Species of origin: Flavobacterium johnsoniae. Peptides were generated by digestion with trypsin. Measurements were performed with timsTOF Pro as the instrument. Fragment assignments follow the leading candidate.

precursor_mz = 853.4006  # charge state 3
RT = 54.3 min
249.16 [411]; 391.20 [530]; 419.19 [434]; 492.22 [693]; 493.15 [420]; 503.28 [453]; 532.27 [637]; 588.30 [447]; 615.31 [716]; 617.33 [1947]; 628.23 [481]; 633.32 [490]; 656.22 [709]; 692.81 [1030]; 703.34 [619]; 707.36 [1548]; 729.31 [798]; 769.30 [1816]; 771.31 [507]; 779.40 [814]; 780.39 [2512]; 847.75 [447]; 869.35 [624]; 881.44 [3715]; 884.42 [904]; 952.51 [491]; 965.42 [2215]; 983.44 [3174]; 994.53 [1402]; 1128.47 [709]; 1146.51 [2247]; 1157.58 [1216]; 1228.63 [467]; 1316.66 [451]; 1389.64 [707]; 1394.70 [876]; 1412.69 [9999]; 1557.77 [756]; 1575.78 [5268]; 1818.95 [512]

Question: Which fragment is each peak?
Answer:
y4	503.28
y5 +N	617.33
y6 +Y	780.39
y7 +T	881.44
y8 +L	994.53
y9 +Y	1157.58
y10 +A	1228.63
y12 +PS	1412.69
y13 +Y	1575.78
b4	493.15
b5 +Y	656.22
b6 +I	769.30
b8 +TL	983.44
b9 +Y	1146.51
y12-H2O	1394.70
y13-H2O	1557.77
y13-H2O^2	779.40
b8-H2O	965.42
b9-H2O	1128.47
a5	628.23
YPSA internal	419.19
PSAYLT internal	633.32

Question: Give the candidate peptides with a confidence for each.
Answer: FDDDYITLYPSAYLTYNLNEK
Probability: 99%

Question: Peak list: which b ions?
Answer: b4, b5, b6, b8 and b9.

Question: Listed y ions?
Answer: y4, y5, y6, y7, y8, y9, y10, y12 and y13.

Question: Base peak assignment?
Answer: The ion y12 accounts for m/z 1412.69: the last 12 residues (PSAYLTYNLNEK), charge 1+.